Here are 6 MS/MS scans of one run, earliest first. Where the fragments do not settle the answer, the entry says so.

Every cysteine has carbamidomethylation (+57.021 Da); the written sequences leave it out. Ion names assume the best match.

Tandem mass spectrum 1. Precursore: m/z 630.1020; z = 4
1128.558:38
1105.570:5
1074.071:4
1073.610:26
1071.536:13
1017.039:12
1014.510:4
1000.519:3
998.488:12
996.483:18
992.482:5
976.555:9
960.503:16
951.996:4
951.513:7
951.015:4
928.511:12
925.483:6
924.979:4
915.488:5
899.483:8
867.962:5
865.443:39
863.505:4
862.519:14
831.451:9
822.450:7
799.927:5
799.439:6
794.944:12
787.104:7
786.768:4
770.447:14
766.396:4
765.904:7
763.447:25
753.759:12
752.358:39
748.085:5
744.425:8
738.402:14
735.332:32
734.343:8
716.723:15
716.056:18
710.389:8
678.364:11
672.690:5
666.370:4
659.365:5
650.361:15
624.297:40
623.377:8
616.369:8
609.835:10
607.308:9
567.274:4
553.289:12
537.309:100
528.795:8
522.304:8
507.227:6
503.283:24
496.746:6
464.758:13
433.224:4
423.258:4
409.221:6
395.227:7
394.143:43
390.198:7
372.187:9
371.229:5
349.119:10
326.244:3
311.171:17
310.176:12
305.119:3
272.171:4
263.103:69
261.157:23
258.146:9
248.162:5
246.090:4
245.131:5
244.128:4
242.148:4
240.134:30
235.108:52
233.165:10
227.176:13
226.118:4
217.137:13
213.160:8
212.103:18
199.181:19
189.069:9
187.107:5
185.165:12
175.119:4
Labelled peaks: {"b3-H2O": 240.134, "int GAI": 242.148, "y2-NH3": 244.128, "b3": 258.146, "y2": 261.157, "int VII": 326.244, "b4": 371.229, "y3-H2O": 372.187, "y3": 390.198, "y9²⁺": 464.758, "y4": 503.283, "y5": 616.369, "y19³⁺": 678.364, "y20³⁺": 716.056, "b14²⁺": 738.402, "y7": 744.425, "y21³⁺": 753.759, "y22³⁺": 786.768, "y22³⁺+i": 787.104, "b15²⁺": 794.944, "y15²⁺": 799.439, "y8": 831.451, "y16²⁺": 867.962, "b18²⁺": 915.488, "y17²⁺": 924.979, "y17²⁺+i": 925.483, "y9": 928.511, "b19²⁺": 951.015, "b19²⁺+i": 951.513, "y18-NH3²⁺": 951.996, "y18²⁺": 960.503, "b10": 976.555, "y19²⁺": 1017.039}
Ranking:
#1 GTVIIIANHGDRIDIPSGAILENK with an M+1 precursor, very strong
Chemical formula: C110H186N32O35
Backbone bonds with an ion: 18 of 23
Protein's organism: Psylliodes chrysocephalus
Neutral mass: 2516.379 Da (M+1 peak)

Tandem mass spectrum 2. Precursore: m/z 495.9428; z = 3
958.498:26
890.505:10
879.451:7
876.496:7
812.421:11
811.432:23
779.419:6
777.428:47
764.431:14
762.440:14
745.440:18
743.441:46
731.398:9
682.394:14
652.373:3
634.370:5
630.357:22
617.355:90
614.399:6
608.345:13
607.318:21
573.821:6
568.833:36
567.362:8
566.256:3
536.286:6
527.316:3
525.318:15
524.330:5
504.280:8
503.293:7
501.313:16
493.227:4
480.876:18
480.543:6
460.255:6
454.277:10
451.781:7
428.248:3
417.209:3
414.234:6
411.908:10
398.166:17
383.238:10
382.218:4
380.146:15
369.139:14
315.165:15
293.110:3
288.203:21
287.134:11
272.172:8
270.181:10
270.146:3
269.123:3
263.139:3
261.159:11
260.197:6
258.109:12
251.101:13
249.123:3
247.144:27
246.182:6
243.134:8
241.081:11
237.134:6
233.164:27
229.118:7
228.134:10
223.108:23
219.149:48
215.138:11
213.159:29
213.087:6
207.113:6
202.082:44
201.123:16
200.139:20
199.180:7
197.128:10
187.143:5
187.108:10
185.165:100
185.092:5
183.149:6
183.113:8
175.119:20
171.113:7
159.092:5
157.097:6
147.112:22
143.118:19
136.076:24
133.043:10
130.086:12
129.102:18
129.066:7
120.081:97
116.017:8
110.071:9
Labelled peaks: {"H immonium": 110.071, "F immonium": 120.081, "y1-H2O": 129.102, "y1-NH3": 130.086, "y1": 147.112, "a2": 185.165, "b2": 213.159, "y2": 246.182, "int SNL": 315.165, "y3": 383.238, "b4": 414.234, "y4": 454.277, "b5": 527.316, "y9²⁺": 536.286, "y5": 567.362, "y6": 682.394, "y7": 811.432, "y8": 958.498}
Ranking:
#1 LVSNLFEDLAHVK with an M+1 precursor, very strong
Chemical formula: C68H109N17O20
Backbone bonds with an ion: 10 of 12
Protein's organism: Psylliodes chrysocephalus
Neutral mass: 1484.807 Da (M+1 peak)

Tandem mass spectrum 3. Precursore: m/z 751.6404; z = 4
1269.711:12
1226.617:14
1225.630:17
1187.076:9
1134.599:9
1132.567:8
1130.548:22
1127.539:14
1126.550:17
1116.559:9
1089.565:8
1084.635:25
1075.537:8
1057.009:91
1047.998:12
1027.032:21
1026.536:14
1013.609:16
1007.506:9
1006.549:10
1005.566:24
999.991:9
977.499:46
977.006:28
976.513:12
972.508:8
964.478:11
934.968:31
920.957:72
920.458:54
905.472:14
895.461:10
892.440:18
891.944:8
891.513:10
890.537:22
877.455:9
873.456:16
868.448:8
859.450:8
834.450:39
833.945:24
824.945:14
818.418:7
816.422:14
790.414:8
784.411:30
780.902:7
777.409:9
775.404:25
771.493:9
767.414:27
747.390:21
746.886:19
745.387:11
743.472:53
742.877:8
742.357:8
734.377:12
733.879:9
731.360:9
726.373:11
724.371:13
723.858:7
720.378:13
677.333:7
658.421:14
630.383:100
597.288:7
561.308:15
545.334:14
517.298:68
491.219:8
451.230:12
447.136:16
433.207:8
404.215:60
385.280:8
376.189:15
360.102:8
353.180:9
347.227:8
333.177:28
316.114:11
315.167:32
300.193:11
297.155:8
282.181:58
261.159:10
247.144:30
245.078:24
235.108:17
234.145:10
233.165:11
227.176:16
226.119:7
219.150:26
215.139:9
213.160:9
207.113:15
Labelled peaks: {"a2": 219.150, "b2": 247.144, "y3-H2O": 315.167, "y3": 333.177, "int DED": 360.102, "b3": 376.189, "y4": 404.215, "b4": 433.207, "int SDED": 447.136, "y5": 517.298, "b5": 561.308, "y6": 630.383, "b14²⁺": 734.377, "y7": 743.472, "precursor-NH3⁴⁺": 747.390, "y15-H2O²⁺": 816.422, "b16²⁺": 834.450, "y8": 890.537, "b19²⁺": 999.991, "y9": 1005.566, "y10": 1134.599}
Ranking:
#1 VFEGKPDGKPN[-17.0265]TTLTVSDEDFLLLAEGK, very weak
Neutral mass: 3002.532 Da

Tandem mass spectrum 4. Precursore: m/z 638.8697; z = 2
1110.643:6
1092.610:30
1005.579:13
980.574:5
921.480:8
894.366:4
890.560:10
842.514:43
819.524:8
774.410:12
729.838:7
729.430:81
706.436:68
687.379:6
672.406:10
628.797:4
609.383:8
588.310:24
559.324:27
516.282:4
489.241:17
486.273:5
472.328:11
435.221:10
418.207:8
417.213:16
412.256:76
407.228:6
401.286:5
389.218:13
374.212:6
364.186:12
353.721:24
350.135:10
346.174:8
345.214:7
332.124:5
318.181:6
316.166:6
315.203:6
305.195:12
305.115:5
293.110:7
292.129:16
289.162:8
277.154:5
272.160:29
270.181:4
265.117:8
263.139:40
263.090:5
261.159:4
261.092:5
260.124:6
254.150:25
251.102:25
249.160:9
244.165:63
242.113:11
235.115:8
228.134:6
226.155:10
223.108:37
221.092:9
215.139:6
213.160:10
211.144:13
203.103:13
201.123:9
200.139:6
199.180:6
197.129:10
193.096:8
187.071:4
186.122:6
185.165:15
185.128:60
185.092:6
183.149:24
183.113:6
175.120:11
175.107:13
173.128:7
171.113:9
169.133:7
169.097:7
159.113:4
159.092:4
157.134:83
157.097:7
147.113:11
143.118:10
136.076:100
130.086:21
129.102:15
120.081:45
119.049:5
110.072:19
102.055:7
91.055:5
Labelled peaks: {"F immonium": 120.081, "y1-H2O": 129.102, "y1-NH3": 130.086, "Y immonium": 136.076, "int LG-CO": 143.118, "y1": 147.113, "a2": 157.134, "int PA": 169.097, "int LG": 171.113, "int LS-CO": 173.128, "int LS-H2O": 183.113, "b2": 185.128, "int LS": 201.123, "int SY-CO": 223.108, "y2-H2O": 226.155, "y2": 244.165, "int YL-CO": 249.160, "int SY": 251.102, "b3-H2O": 254.150, "int LF": 261.159, "b3": 272.160, "int YL": 277.154, "y3": 315.203, "int FPA": 316.166, "int GLF": 318.181, "int LSY-H2O": 346.174, "int LSY": 364.186, "a4": 407.228, "y4": 412.256, "b4-H2O": 417.213, "b4": 435.221, "y5": 559.324, "y6": 672.406, "y7": 729.430, "y8": 842.514, "y9": 1005.579, "y10": 1092.610}
Ranking:
#1 ALSYLGLFPAPK, very strong
Chemical formula: C63H97N13O15
Backbone bonds with an ion: 10 of 11
Protein's organism: Psylliodes chrysocephalus
Neutral mass: 1275.725 Da

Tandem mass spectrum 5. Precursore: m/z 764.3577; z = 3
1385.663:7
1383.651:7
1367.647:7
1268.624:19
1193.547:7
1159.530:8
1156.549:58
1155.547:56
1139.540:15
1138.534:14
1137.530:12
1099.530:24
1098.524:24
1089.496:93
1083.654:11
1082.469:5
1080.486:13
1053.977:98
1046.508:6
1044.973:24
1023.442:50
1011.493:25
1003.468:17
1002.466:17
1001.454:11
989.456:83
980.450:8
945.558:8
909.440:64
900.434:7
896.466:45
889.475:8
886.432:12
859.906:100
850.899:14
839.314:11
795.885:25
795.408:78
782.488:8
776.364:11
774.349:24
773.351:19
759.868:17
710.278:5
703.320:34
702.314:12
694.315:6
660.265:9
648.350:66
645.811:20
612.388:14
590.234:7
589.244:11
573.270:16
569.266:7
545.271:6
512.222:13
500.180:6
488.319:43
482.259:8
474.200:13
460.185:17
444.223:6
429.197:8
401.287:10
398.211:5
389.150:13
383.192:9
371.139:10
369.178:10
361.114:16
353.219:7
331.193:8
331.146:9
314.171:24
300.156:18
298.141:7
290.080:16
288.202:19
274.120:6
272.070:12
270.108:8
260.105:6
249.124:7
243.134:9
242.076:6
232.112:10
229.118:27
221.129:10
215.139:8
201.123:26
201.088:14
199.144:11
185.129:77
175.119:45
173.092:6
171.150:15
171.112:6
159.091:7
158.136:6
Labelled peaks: {"int IG": 171.112, "int AE-CO": 173.092, "y1": 175.119, "b2": 185.129, "int AE": 201.088, "int SL": 201.123, "int TF-CO": 221.129, "int VE": 229.118, "int CV-CO": 232.112, "int TF": 249.124, "int CV": 260.105, "int EC-H2O": 272.070, "y2": 288.202, "int EC": 290.080, "int VEA": 300.156, "b3": 314.171, "int ECV-H2O": 371.139, "int ECV": 389.150, "y6²⁺": 398.211, "y3": 401.287, "int AECV": 460.185, "b4": 474.200, "y4": 488.319, "a5": 545.271, "y10-H2O²⁺": 569.266, "b5": 573.270, "y5": 648.350, "y12-H2O²⁺": 694.315, "b6": 702.314, "y12²⁺": 703.320, "y13²⁺": 759.868, "b7": 773.351, "y15-H2O²⁺": 850.899, "y15²⁺": 859.906, "b8": 886.432, "y7": 896.466, "y16-H2O²⁺": 900.434, "y16²⁺": 909.440, "y17-H2O²⁺": 980.450, "y17²⁺": 989.456, "y8": 1011.493, "b9": 1023.442, "y18-H2O²⁺": 1044.973, "y18²⁺": 1053.977, "y19-H2O²⁺": 1080.486, "y19²⁺": 1089.496, "y9": 1098.524, "y9+i": 1099.530, "y10-H2O": 1137.530, "y10-H2O+i": 1138.534, "y10-H2O+2i": 1139.540, "y10": 1155.547, "y10+i": 1156.549, "b11": 1193.547, "y11": 1268.624}
Ranking:
#1 IAECVEAIDIGSDTFCSLIR + a sodium ion in place of a proton (+21.982 Da) (site open), strong
Protein's organism: Psylliodes chrysocephalus
Neutral mass: 2290.051 Da

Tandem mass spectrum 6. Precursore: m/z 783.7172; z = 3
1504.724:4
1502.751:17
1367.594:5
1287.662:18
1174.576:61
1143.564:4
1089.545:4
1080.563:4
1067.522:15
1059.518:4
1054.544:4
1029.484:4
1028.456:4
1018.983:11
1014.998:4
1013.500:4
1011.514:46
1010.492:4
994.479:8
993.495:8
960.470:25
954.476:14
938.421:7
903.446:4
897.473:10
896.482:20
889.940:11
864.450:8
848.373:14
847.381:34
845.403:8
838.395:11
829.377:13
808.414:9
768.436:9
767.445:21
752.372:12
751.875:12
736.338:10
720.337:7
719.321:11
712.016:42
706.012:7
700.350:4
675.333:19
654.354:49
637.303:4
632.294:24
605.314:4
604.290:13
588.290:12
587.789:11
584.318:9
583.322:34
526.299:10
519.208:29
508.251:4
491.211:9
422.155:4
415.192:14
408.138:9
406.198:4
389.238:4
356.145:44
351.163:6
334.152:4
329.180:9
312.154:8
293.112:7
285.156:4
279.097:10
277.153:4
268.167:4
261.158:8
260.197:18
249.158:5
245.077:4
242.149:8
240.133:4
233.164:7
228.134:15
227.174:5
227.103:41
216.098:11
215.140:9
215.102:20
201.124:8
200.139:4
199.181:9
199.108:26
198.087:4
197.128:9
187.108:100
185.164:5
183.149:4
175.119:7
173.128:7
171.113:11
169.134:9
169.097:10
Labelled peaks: {"int VP-CO": 169.134, "int LS-CO": 173.128, "a2": 187.108, "int VP": 197.128, "int SQ-H2O": 198.087, "int PE-CO": 199.108, "int LS": 201.124, "b2": 215.102, "int SQ": 216.098, "int PE": 227.103, "int QI": 242.149, "int DE": 245.077, "int YL-CO": 249.158, "y2": 260.197, "int YL": 277.153, "int YD": 279.097, "int EY": 293.112, "b3": 312.154, "int LSQ": 329.180, "int PEE": 356.145, "y3": 389.238, "int EYL": 406.198, "int YDE": 408.138, "int EEY": 422.155, "int PEEY": 519.208, "y4": 526.299, "y5": 583.322, "y10²⁺": 587.789, "y10²⁺+i": 588.290, "int PEEYL": 632.294, "y6": 654.354, "y18³⁺": 712.016, "int PEEYLS": 719.321, "y13²⁺": 751.875, "y13²⁺+i": 752.372, "y7": 767.445, "y14²⁺": 808.414, "y15²⁺": 889.940, "y8": 896.482, "y16²⁺": 954.476, "y9-H2O": 993.495, "y9-NH3": 994.479, "y17-NH3²⁺": 1010.492, "y9": 1011.514, "y17²⁺": 1018.983, "y18²⁺": 1067.522, "b10": 1174.576, "y11": 1287.662, "y13": 1502.751}
Ranking:
#1 DVPEEYLSQIYDEIAGHEIK with an M+1 precursor, very strong
Chemical formula: C105H158N24O37
Backbone bonds with an ion: 16 of 19
Protein's organism: Psylliodes chrysocephalus
Neutral mass: 2348.130 Da (M+1 peak)

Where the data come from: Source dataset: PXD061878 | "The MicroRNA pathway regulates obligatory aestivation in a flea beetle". Derived from Psylliodes chrysocephalus. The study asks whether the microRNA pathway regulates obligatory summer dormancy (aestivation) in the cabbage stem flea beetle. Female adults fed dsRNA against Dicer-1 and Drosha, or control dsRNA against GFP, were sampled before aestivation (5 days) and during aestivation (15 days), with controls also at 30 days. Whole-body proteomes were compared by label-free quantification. The sample: material: whole body, adult females (pool of 4). The sample was digested using trypsin. Spectra from Q Exactive, fragmentation method HCD.